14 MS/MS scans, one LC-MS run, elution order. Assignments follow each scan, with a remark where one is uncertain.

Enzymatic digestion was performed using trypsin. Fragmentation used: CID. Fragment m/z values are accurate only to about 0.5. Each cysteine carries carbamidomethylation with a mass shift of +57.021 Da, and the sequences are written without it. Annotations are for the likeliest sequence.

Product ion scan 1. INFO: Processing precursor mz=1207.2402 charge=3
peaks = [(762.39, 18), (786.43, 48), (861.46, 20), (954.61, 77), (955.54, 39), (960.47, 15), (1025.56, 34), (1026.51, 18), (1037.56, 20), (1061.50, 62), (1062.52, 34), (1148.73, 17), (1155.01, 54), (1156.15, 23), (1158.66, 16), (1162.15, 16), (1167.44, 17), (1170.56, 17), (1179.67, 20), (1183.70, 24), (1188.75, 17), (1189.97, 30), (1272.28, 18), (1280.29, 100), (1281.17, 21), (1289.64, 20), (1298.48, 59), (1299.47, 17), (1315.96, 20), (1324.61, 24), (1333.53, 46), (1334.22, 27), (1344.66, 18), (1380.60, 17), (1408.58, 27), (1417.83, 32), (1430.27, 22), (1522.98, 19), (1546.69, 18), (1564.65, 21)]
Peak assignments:
b7	762.39
y7	786.43
b8	861.46
y9	954.61
y9 M+1	955.54
b19²⁺	960.47
y10	1025.56
y10 M+1	1026.51
y21²⁺ or b21-H2O²⁺	1037.56
b10	1061.50
b10 M+1	1062.52
b11	1158.66
y24²⁺	1167.44
y26²⁺	1280.29
y13 or b26²⁺	1298.48
b27-H2O²⁺	1324.61
b27²⁺	1333.53
b13 or y27²⁺	1344.66
y28²⁺	1380.60
b29-H2O²⁺	1408.58
b29²⁺	1417.83
b31²⁺	1522.98
b15	1546.69
Proposed sequence: RPPNPTVVAEPEGTTNGTTN[Deamidated]GDDSGEAPAPLTTAQR
Confidence: 0.55
Alternatives: RPPNPTVVAEPEGTTN[Deamidated]GTTNGDDSGEAPAPLTTAQR 0.25
Observed mass: 3618.699 Da

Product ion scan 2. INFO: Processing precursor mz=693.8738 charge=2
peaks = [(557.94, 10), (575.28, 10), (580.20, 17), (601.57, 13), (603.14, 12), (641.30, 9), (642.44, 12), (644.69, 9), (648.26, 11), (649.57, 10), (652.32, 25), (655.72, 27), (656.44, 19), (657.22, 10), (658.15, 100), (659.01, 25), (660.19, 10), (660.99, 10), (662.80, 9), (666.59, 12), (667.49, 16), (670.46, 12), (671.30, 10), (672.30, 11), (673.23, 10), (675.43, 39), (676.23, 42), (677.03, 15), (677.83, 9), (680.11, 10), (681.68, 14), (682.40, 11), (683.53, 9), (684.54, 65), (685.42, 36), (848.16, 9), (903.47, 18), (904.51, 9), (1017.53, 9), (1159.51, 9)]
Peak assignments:
y5	575.28
y6-H2O	656.44
prec-H2O²⁺	684.54
y9	903.47
y9 M+1	904.51
Proposed sequence: QVAALGDGVSLEAR at M+1
Confidence: 0.30
Alternatives: GIIKASDPEQTAR at M+1 0.10
Observed mass: 1385.733 Da (M+1 peak)

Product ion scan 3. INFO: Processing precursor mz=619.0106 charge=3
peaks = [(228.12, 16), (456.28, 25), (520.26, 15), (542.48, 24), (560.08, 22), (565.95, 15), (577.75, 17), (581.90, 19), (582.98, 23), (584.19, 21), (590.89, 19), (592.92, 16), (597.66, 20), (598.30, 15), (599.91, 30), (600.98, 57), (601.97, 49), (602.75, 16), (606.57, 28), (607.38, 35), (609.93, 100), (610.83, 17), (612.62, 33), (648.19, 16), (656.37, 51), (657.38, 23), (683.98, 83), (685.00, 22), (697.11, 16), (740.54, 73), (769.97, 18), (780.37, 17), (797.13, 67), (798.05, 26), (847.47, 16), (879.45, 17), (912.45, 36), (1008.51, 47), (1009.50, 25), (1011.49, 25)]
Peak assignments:
b10-H2O²⁺	590.89
b10²⁺	599.91
prec-H2O³⁺	612.62
b11²⁺	648.19
y6	656.37
y6 M+1	657.38
y12²⁺ or b12²⁺	683.98
y13²⁺ or b13²⁺	740.54
y14²⁺ or b14²⁺	797.13
y15²⁺	847.47
Proposed sequence: CTILPQEDKIPAIISR at M+1
Confidence: 0.90
Observed mass: 1854.010 Da (M+1 peak)
Order not shown by the fragments: T2-I10, A12-R16

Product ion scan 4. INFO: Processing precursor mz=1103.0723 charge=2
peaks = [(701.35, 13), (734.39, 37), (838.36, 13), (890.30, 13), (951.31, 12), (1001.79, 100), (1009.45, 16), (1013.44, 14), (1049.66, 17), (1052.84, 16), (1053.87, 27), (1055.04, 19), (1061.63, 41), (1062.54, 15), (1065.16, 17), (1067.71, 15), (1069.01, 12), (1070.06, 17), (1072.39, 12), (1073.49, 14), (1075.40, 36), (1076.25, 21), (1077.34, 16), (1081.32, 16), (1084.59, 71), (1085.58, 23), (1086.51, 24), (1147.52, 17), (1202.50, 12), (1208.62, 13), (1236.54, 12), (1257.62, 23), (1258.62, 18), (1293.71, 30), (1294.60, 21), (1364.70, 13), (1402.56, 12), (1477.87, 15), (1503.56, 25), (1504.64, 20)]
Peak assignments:
y7	701.35
y8	838.36
b9-NH3	951.31
y12	1236.54
y13	1293.71
y13 M+1	1294.60
y14	1364.70
y15	1477.87
b14	1503.56
b14 M+1	1504.64
Proposed sequence: DLIEQQLAGPAMVHPSEAVAK at M+1
Confidence: 0.90
Observed mass: 2204.130 Da (M+1 peak)
Order not shown by the fragments: D1-Q6, P10-V13, P15-K21

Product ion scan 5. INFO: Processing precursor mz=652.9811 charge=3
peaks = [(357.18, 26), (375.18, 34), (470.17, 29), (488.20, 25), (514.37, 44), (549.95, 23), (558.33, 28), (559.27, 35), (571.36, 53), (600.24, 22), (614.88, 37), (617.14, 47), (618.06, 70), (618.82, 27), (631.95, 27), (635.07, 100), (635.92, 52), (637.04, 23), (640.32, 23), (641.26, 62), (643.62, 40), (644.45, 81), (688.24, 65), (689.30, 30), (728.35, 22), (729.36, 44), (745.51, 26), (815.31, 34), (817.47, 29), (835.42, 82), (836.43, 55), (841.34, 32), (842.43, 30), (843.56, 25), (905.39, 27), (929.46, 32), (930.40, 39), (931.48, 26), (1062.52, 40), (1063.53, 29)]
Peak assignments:
b6²⁺	357.18
b8²⁺	514.37
y9²⁺	558.33
b9²⁺	571.36
b10²⁺	614.88
y6	728.35
y7	815.31
b7	841.34
b15²⁺	905.39
y8	929.46
Proposed sequence: LHLGEYQWNSYAEAFK at M+1
Confidence: 0.90
Observed mass: 1955.921 Da (M+1 peak)
Order not shown by the fragments: L1-Y6, Y11-F15

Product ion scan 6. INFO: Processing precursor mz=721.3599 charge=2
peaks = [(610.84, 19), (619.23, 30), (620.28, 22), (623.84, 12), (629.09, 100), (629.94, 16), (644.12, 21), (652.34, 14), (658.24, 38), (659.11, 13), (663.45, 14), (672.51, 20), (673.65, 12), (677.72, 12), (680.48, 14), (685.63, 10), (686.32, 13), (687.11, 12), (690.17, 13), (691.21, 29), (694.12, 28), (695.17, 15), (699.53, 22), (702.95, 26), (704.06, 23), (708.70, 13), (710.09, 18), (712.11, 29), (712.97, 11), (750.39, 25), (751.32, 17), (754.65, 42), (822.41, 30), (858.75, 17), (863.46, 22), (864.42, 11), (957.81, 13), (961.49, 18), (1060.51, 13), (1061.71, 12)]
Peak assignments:
y5	619.23
b6	691.21
prec-H2O²⁺	712.11
y6	750.39
b7	822.41
y7	863.46
y7 M+1	864.42
Proposed sequence: AVDEYLMPFVEK at M+1
Confidence: 0.45
Alternatives: PGHSTTEIRRNSS 0.15
Observed mass: 1440.705 Da (M+1 peak)

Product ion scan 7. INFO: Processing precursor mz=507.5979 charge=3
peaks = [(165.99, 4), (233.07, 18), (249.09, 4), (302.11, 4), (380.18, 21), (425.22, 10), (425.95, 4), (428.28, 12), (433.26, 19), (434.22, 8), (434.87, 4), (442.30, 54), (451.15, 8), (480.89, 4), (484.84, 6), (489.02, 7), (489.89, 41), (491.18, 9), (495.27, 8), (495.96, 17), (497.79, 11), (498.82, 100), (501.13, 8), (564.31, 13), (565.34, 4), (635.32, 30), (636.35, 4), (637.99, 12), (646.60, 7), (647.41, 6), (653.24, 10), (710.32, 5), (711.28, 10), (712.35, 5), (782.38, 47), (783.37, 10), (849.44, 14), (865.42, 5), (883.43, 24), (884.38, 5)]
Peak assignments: -
Proposed sequence: no confident match
Observed mass: 1519.772 Da

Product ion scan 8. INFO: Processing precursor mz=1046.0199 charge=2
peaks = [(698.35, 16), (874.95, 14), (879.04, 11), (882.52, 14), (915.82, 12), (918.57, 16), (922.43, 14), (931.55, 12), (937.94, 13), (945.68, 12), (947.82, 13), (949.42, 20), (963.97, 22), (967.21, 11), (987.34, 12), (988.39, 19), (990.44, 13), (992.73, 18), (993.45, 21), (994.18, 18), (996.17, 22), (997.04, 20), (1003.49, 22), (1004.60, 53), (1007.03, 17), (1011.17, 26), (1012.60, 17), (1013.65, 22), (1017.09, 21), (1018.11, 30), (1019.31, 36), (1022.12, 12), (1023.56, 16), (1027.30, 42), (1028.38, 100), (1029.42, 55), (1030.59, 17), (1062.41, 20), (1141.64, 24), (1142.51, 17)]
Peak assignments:
y9 or y19²⁺	931.55
b10	949.42
y20²⁺	996.17
y10	1028.38
y10 M+1	1029.42
b11	1062.41
y11	1141.64
y11 M+1	1142.51
Proposed sequence: VEFDGSSGGILPGDVAAELEK at M+1
Confidence: 0.65
Observed mass: 2090.025 Da (M+1 peak)

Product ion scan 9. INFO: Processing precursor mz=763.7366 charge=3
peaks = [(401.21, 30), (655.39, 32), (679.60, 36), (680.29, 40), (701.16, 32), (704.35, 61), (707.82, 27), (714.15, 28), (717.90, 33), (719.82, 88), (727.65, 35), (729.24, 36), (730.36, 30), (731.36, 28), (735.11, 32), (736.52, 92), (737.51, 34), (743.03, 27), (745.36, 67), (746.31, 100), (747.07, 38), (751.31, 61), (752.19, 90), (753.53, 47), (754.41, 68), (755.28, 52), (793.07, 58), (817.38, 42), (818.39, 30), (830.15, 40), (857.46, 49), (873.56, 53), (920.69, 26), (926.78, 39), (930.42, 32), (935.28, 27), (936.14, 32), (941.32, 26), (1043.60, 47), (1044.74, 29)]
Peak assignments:
b13²⁺	680.29
y6	704.35
b14²⁺	736.52
b15²⁺	793.07
y7	817.38
b16²⁺	857.46
y8	930.42
y19²⁺	1043.60
Proposed sequence: MAYSPTSSHVIIAILEDATIR at M+1
Confidence: 0.70
Observed mass: 2288.188 Da (M+1 peak)

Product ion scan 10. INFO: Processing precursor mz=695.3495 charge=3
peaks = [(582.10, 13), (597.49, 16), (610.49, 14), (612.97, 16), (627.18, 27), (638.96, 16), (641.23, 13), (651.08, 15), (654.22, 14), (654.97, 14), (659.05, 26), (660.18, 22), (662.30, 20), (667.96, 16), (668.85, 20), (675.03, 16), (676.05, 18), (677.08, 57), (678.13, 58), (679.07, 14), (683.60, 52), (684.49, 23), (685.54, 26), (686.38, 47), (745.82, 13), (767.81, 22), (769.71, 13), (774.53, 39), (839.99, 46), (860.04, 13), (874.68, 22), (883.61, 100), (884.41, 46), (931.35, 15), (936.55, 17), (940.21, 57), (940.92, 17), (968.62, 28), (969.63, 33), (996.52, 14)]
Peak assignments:
y12²⁺	774.53
y13²⁺	839.99
y14²⁺	883.61
y15²⁺	940.21
y16²⁺	968.62
y8	996.52
Proposed sequence: FGISMWDHLPTYILFDK at M+1
Confidence: 0.70
Observed mass: 2083.027 Da (M+1 peak)

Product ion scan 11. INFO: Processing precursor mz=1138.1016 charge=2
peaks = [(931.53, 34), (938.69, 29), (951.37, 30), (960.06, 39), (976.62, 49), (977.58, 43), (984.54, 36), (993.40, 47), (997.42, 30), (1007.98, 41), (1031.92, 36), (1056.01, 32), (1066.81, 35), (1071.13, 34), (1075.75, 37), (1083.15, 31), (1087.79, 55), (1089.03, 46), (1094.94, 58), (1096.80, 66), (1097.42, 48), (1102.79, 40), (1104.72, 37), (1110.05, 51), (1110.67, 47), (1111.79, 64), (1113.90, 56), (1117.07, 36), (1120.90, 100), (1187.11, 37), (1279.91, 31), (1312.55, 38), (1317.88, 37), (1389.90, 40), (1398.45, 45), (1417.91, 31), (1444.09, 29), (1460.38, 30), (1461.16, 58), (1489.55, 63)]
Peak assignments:
y17²⁺	960.06
y8	976.62
y9	1075.75
y11	1317.88
Proposed sequence: ELLPAMTSNLEVPYDILVEK at M+1
Confidence: 0.55
Alternatives: KGDDNMPAASVIVERSLFIGR 0.15
Observed mass: 2274.189 Da (M+1 peak)

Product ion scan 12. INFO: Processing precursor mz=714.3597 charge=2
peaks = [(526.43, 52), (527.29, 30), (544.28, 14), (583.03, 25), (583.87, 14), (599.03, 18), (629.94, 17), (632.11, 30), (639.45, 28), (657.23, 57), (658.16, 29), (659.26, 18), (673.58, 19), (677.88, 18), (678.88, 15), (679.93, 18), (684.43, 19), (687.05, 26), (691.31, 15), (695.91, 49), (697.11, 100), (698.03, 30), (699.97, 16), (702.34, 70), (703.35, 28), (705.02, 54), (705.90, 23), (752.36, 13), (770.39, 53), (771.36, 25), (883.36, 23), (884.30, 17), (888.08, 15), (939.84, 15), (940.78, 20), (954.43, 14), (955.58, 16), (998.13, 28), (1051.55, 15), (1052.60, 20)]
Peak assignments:
b5	544.28
y5	657.23
y5 M+1	658.16
prec-H2O²⁺	705.02
b7-H2O or y6-H2O	752.36
y6 or b7	770.39
y7	883.36
y8	954.43
Proposed sequence: ETLEALLDM[Oxidation]FTK at M+1
Confidence: 0.60
Observed mass: 1426.705 Da (M+1 peak)

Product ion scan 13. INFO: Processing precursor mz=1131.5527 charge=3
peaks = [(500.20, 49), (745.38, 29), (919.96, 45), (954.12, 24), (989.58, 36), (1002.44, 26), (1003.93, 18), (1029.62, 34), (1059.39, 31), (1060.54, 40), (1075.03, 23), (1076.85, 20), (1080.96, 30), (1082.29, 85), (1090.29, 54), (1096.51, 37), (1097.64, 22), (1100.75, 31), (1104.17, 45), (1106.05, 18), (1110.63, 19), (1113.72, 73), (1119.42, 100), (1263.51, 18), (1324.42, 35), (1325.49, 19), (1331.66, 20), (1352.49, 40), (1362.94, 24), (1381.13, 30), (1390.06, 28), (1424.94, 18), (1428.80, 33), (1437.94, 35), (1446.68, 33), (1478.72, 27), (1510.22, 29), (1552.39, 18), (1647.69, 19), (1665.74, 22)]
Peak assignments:
y4	500.20
y7	745.38
b16²⁺	954.12
b17²⁺	989.58
y9	1002.44
y10	1059.39
b23²⁺	1324.42
b11	1331.66
b24²⁺	1352.49
b26-H2O²⁺	1437.94
b26²⁺	1446.68
b12	1478.72
b14-NH3	1647.69
Proposed sequence: VPFEFYGTNYIFSVNQALLEGQEGSTPLDR at M+1
Confidence: 0.60
Observed mass: 3391.636 Da (M+1 peak)

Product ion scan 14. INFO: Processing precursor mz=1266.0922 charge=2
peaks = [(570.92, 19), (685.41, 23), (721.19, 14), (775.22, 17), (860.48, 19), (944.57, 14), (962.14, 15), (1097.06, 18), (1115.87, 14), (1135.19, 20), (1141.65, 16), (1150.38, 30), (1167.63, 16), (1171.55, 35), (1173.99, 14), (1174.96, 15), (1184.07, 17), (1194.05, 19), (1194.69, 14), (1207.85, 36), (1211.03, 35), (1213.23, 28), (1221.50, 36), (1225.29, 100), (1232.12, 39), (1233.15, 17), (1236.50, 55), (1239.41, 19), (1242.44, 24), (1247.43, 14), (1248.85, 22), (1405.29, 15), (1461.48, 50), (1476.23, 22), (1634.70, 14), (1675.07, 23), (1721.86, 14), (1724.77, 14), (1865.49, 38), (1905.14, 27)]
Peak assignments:
b8 or y7	775.22
b23²⁺	1213.23
y11	1236.50
Proposed sequence: AEDGTTAEAFSTLFQSVLSQFGHS at M+1
Confidence: 0.45
Observed mass: 2530.170 Da (M+1 peak)